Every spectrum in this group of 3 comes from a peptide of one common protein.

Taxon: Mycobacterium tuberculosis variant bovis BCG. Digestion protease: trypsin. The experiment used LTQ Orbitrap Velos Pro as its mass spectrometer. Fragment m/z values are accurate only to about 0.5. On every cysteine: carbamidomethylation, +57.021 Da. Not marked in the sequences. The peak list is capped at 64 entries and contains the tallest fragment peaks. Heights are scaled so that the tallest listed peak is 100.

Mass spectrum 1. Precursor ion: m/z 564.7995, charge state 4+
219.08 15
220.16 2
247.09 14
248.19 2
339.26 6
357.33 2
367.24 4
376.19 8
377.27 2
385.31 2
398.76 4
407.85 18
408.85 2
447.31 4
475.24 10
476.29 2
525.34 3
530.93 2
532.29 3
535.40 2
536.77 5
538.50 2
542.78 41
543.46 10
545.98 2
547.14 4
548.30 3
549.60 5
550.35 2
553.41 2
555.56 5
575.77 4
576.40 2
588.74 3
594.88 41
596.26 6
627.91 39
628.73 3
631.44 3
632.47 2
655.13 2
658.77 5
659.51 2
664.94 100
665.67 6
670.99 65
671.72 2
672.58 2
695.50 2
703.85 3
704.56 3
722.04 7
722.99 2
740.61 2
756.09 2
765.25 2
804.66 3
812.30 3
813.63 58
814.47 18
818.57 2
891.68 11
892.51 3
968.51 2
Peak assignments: y7+ 814.47; y7++ 407.85; y14++ 813.63; y14+++ 542.78; y16++ +GV 891.68; y16+++ 594.88; y18+++ +EV 670.99; b2+ +FV 247.09; b4+ +EV 475.24; b5+ +G 532.29; b6+ +V 631.44; b10++ 543.46; a2+ 219.08; y17+++ or b17+++ 627.91; b4+ M+1 476.29
Proposed sequence: FVEVGVPGYHIEDQRPGTKK (0.99)

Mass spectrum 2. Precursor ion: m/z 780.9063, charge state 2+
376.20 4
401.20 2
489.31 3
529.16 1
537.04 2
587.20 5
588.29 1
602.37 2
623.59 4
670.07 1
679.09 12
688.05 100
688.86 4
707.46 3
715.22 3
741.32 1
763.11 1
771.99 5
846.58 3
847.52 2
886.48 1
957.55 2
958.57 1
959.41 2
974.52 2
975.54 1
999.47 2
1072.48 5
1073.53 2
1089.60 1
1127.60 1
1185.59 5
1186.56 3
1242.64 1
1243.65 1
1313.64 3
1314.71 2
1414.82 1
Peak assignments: y4+ 376.20; y5+ +L 489.31; y6+ +L 602.37; y8+ +PF 846.58; y9+ +Q 974.52; y11++ +RD 623.59; y12++ +E 688.05; b5+ 587.20; b6+ +Q 715.22; b8+ +PF 959.41; b9+ +L 1072.48; b10+ +L 1185.59; b11+ +G 1242.64; b12+ +A 1313.64; y9-NH3+ 957.55; y12-H2O++ 679.09; p-H2O++ 771.99; b5+ M+1 588.29; y8+ M+1 847.52; y9-NH3+ M+1 958.57; y9+ M+1 975.54; b9+ M+1 1073.53; b10+ M+1 1186.56; b11+ M+1 1243.65; b12+ M+1 1314.71
Proposed sequence: ADERDQPFLLGATK (0.99)

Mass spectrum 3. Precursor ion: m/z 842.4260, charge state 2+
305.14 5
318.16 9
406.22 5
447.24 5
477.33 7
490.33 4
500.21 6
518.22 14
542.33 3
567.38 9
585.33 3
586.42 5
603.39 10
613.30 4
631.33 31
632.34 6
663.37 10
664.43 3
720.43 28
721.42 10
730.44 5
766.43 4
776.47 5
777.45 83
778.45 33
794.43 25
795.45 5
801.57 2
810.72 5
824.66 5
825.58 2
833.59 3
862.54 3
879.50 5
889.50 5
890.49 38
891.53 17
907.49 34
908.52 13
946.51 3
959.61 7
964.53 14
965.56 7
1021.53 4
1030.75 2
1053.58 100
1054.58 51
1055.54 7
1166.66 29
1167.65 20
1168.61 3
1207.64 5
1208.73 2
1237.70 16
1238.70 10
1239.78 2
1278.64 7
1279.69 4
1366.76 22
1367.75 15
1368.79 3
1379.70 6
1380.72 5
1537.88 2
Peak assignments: y3+ +SAK 305.14; y4+ +T 406.22; y5+ +A 477.33; y6+ +W 663.37; y7+ +G 720.43; y8+ +G 777.45; y9+ +L 890.49; y10+ +Y 1053.58; y11+ +I 1166.66; y12+ +A 1237.70; y13+ +E 1366.76; b3+ +M(ox)GI 318.16; b4+ +E 447.24; b5+ +A 518.22; b6+ +I 631.33; b7+ +Y 794.43; b8+ +L 907.49; b9+ +G 964.53; b10+ +G 1021.53; b11+ +W 1207.64; b12+ +A 1278.64; b13+ +T 1379.70; b15+ +SA 1537.88; b5-H2O+ 500.21; b6-H2O+ 613.30; b7-H2O+ 776.47; b8-H2O+ 889.50; b9-H2O+ 946.51; a5+ 490.33; a6+ 603.39; a7+ 766.43; a8+ 879.50; p-H2O++ 833.59; b6+ M+1 632.34; y6+ M+1 664.43; y7+ M+1 721.42; y8+ M+1 778.45; b7+ M+1 795.45; y9+ M+1 891.53; b8+ M+1 908.52; b9+ M+1 965.56; y10+ M+1 1054.58; y11+ M+1 1167.65; b11+ M+1 1208.73; y12+ M+1 1238.70; b12+ M+1 1279.69; y13+ M+1 1367.75; b13+ M+1 1380.72
Proposed sequence: M(ox)GIEAIYLGGWATSAK (0.99)

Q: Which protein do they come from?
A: Putative isocitrate lyase subunit A (aceAa, O07718).

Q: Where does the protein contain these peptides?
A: MGIEAIYLGGWATSAK (98-113), FVEVGVPGYHIEDQRPGTKK (195-214), ADERDQPFLLGATK (265-278).

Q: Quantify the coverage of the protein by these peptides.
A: 50 of 367 amino acid residues (14%).